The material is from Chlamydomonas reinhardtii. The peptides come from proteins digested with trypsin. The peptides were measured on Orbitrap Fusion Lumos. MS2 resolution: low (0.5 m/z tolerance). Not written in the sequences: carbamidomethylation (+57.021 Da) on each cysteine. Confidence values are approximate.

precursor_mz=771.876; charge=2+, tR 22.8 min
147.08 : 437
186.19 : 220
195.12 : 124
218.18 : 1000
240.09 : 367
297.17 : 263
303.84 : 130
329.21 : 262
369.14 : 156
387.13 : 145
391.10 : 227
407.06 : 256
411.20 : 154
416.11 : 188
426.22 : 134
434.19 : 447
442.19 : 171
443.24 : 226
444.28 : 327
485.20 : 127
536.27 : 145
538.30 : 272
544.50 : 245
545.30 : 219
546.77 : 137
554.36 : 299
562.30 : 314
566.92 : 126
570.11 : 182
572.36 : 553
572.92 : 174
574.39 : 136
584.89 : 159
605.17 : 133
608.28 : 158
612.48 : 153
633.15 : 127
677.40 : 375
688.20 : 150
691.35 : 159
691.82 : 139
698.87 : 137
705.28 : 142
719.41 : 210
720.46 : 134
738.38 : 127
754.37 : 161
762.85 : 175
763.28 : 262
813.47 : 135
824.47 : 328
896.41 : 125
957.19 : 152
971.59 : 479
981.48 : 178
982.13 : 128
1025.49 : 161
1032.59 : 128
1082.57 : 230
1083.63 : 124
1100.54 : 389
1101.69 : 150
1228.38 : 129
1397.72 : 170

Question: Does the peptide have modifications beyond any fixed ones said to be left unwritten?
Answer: Modifications to report: none.

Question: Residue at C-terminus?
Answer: K = lysine.

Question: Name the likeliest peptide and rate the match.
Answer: KGEKEFFDQSEAK, probability 99%

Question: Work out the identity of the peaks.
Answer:
* 147.08 = y1
* 186.19 = b2
* 218.18 = y2
* 297.17 = b3-H2O
* 329.21 = y3-H2O
* 426.22 = b4-NH3
* 434.19 = y4
* 443.24 = b4
* 554.36 = b5-H2O
* 562.30 = y5
* 572.36 = b5
* 677.40 = y6
* 698.87 = b12(2+) or y12-H2O(2+)
* 719.41 = b6
* 762.85 = precursor-H2O(2+)
* 824.47 = y7
* 971.59 = y8
* 981.48 = b8
* 1100.54 = y9
* 1101.69 = y9 13C

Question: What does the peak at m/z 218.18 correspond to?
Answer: Assignment for m/z 218.18: y2, i.e. the last 2 residues (AK), charge 1+.

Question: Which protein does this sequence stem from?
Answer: Uncharacterized protein (CHLRE_01g011000v5, A8HP90), residues 163 to 175.

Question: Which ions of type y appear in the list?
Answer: y1, y2, y4, y5, y6, y7, y8 and y9.

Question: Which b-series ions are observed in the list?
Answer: b2, b4, b5, b6 and b8.